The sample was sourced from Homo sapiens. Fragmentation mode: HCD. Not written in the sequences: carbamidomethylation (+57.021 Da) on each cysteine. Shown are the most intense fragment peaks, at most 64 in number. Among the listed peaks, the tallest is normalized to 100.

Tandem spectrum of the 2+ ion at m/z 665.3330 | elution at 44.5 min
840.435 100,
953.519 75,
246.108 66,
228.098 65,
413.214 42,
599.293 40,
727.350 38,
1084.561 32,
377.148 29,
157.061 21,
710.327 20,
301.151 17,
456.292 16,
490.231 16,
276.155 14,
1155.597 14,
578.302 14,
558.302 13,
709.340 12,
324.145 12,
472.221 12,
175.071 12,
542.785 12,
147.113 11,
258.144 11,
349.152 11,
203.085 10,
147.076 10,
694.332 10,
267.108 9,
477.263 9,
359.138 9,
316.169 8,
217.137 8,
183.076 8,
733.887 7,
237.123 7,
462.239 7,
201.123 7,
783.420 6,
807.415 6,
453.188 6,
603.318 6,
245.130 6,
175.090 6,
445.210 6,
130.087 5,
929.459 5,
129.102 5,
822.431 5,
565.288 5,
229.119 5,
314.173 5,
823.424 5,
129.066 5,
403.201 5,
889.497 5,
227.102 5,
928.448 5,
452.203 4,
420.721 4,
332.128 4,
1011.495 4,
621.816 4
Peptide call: SSAMLLQWHEK
How sure: 0.99
Also possible: none close
Precursor mass error: -2.4 ppm
Cleavages seen: 10 of 10
From protein: Actin-related protein 2/3 complex subunit 5 (ARPC5, O15511)
Location: 121-131
Taxon: Homo sapiens
Precursor neutral mass: 1328.651 Da
Order not fixed by the main ion series: none
What each peak is:
y6	840.435
y7	953.519
b3	246.108
b3-H2O	228.098
y3	413.214
y4	599.293
y5	727.350
y8	1084.561
b4	377.148
b2-H2O	157.061
y5-NH3	710.327
b5	490.231
y2	276.155
y9	1155.597
y9++	578.302
y5-H2O	709.340
internal WH	324.145
b5-H2O	472.221
b2	175.071
y8++	542.785
y1	147.113
y2-H2O	258.144
a4	349.152
internal AM	203.085
a2	147.076
internal HE	267.108
y7++	477.263
b4-H2O	359.138
internal AML	316.169
internal ML-CO	217.137
a5	462.239
internal WHE	453.188
b6	603.318
internal ML	245.130
internal AM-CO	175.090
y1-NH3	130.087
y1-H2O	129.102
y6-H2O	822.431
internal LQWH	565.288
internal SAML	403.201
internal QWH	452.203
y6++	420.721
y10++	621.816